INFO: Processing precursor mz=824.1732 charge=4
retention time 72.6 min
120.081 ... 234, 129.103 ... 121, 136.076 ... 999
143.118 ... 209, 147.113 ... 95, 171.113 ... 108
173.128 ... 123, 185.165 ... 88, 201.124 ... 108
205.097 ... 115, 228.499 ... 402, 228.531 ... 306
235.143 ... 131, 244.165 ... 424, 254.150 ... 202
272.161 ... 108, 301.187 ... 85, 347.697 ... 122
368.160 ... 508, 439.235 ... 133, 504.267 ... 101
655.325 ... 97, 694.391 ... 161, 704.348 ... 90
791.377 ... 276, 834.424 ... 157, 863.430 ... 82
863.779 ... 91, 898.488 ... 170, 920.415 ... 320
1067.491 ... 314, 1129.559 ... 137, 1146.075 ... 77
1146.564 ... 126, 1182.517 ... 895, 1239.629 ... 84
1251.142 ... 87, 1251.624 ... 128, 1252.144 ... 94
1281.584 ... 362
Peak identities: 147.11 y1 +K; 244.17 y2 +P; 898.49 y8; 1239.63 y11 +PED; 1146.08 y20^2; 1251.14 y22^2 +PL; 834.42 y22^3; 863.43 y23^3 +S; 171.11 b2 +GI; 272.16 b3 +T; 129.10 y1-H2O; 704.35 y12-NH3^2; 254.15 b3-H2O; 143.12 a2; 136.08 Imm-Y
First choice: GITVTAYSPLGSPDRPWAK[+57.0215]PEDPSLLEDPK - 25%; or GITVTAYSPLGSPD[+57.0215]RPWAKPEDPSLLEDPK - 10%; or anything else - 65%
Same sequence; the site is what is uncertain.
Precursor neutral mass: 3292.664 Da

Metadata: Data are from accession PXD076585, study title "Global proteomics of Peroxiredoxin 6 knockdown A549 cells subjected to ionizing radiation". Sampled organism(s): Homo sapiens. Recorded for this sample: strain: A549; material: cells. Proteolysis: trypsin. The peptide ions were fragmented by HCD; the mass spectrometer was Orbitrap Exploris 480.